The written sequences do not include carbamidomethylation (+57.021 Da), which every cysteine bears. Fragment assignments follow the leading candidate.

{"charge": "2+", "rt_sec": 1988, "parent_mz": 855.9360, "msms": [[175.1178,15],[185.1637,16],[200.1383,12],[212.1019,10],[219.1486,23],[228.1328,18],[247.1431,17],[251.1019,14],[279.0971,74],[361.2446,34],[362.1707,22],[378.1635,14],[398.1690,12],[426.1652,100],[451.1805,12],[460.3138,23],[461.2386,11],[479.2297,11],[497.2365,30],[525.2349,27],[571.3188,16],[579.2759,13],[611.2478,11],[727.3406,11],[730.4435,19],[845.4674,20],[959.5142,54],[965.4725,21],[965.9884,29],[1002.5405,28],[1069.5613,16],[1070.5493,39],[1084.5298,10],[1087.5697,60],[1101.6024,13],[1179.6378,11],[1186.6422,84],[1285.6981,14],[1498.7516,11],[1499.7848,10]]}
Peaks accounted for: 361.24 y_3 +TLK | 460.31 y_4 +V | 730.44 y_7 +GNV | 845.47 y_8 +D | 959.51 y_9 +N | 1087.57 y_10 +Q | 1186.64 y_11 +V | 1285.70 y_12 +V | 279.10 b_2 +YD | 426.17 b_3 +F | 525.23 b_4 +V | 1069.56 y_10-H2O | 1070.55 y_10-NH3 | 251.10 a_2 | 398.17 a_3 | 497.24 a_4 | 200.14 internal VQ-CO | 219.15 internal FV-CO | 228.13 internal VQ | 247.14 internal FV | 362.17 internal DFV | 461.24 internal DFVV
Best candidate: YDFVVQNDGNVVTLK
ID confidence: very strong, 99%
Other candidates: none
PTMs: none | Elemental formula: C77H119N19O25 | Precursor error: -2.9 ppm | Matched intensity: 73% | Bonds covered: 9 of 14 | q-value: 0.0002 | Residues whose order the peaks leave open: Y1-D2, G9-V11, T13-K15

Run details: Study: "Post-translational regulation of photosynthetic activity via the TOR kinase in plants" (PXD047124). The sample was sourced from Nicotiana benthamiana. Experimental condition: material: leaf; treatment: biotin labelling; time: 30 min; extract: streptavidin enrichment of biotinylated proteins. Digested with trypsin. Precursors were fragmented using HCD; instrument: Q Exactive.